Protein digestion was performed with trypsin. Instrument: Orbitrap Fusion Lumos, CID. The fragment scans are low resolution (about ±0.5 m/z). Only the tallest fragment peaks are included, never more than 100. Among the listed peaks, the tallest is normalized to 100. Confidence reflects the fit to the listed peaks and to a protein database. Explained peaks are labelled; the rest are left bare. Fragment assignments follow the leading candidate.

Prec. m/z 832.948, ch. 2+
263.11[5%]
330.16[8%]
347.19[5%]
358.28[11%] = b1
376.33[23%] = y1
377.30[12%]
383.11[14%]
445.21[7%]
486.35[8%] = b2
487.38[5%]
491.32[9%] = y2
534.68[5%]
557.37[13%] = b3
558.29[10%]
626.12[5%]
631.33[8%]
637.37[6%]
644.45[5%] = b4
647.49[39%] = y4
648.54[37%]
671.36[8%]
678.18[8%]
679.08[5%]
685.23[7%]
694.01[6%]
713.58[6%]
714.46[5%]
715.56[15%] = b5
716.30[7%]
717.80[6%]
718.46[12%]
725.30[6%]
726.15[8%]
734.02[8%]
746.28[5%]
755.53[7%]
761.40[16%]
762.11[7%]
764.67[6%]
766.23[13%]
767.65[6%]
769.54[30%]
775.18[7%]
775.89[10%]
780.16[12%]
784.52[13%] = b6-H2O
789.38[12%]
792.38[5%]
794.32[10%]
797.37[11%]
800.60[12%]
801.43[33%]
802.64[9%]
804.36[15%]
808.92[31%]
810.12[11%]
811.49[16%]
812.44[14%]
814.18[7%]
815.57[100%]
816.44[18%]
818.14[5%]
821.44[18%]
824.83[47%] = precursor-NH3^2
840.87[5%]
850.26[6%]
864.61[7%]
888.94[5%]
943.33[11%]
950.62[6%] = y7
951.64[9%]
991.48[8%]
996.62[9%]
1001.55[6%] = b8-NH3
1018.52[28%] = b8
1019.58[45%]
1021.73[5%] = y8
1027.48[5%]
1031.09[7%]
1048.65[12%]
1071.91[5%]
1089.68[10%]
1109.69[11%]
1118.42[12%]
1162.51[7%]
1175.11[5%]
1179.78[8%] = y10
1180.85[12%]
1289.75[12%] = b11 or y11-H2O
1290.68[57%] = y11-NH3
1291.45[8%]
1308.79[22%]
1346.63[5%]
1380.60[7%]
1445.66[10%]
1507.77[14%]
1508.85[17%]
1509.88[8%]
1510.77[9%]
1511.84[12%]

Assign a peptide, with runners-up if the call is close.
[+229.1629]-QQASASTDGVDK[+229.1629] - 99%

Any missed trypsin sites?
Missed sites: 0.

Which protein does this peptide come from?
Transcriptional regulator ATRX (ATRX, P46100), residues 912 to 923.

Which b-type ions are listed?
b1, b2, b3, b4, b5 and b8.

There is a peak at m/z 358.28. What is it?
That peak, m/z 358.28, is b1: the first residue (Q), charge 1+.